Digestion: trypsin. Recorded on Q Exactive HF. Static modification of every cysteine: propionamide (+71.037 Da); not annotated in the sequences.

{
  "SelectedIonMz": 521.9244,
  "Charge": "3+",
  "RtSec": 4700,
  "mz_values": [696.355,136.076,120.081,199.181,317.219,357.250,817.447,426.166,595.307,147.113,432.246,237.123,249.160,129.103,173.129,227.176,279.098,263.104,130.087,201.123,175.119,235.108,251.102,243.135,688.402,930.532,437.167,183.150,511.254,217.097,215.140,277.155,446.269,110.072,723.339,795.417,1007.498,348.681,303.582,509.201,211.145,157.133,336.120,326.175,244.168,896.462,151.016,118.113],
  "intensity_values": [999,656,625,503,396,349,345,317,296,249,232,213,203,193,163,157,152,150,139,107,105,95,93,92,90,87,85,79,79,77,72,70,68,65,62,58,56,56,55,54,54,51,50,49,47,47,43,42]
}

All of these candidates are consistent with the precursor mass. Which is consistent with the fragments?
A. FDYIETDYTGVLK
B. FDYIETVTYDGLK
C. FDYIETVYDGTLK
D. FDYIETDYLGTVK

FDYIETVTYDGLK, labeled B.

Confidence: 0.99
Assignments:
imm F	120.08
y1-H2O	129.10
y1-NH3	130.09
imm Y	136.08
y1	147.11
int TV-CO	173.13
int TV	201.12
int IE-CO	215.14
a2	235.11
int IE	243.14
int YI-CO	249.16
int DY-CO	251.10
b2	263.10
int YI	277.16
int DY	279.10
y3	317.22
int YDG	336.12
y6 2+	348.68
b3	426.17
y4	432.25
int TYDG	437.17
y5	595.31
y6	696.36
y7	795.42
y8	896.46
y9-H2O	1007.50